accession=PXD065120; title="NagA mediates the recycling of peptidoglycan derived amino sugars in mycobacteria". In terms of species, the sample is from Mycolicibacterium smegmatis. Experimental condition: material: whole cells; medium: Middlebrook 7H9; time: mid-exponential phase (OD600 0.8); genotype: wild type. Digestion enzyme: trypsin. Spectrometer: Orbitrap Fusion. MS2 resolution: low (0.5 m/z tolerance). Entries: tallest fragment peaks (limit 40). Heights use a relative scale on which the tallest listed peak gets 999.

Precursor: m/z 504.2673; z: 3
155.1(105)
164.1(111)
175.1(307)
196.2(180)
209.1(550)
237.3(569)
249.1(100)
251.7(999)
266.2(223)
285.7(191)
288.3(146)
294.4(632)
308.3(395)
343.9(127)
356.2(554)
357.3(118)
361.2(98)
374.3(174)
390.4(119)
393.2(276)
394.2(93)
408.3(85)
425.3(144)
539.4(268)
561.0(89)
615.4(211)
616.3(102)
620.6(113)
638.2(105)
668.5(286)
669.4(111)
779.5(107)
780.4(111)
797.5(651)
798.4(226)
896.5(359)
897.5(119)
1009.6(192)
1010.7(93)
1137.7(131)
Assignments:
y1 +R 175.1
y2 +L 288.3
y3 +H 425.3
y4 +N 539.4
y5 +E 668.5
y6 +E 797.5
y7 +V 896.5
y8 +L 1009.6
y9 +Q 1137.7
y10++ +H 638.2
b2 +HV 237.3
b3 +H 374.3
b4++ +Q 251.7
b5 +L 615.4
b5++ 308.3
y3-NH3 408.3
y6-H2O 779.5
y6-NH3 780.4
y6-H2O++ 390.4
b3-H2O 356.2
a2 209.1
b3-H2O iso1 357.3
b5 iso1 616.3
y5 iso1 669.4
y6 iso1 798.4
y7 iso1 897.5
y8 iso1 1010.7
Best match: HVHQLVEENHLR
ID confidence: near certain
Monoisotopic mass: 1509.7801 Da; Precursor error: +0.0 ppm; Bond coverage: 10 of 11; Protein's organism: Mycolicibacterium smegmatis; Precursor neutral mass: 1509.780 Da; Order not fixed by the main ion series: H1-V2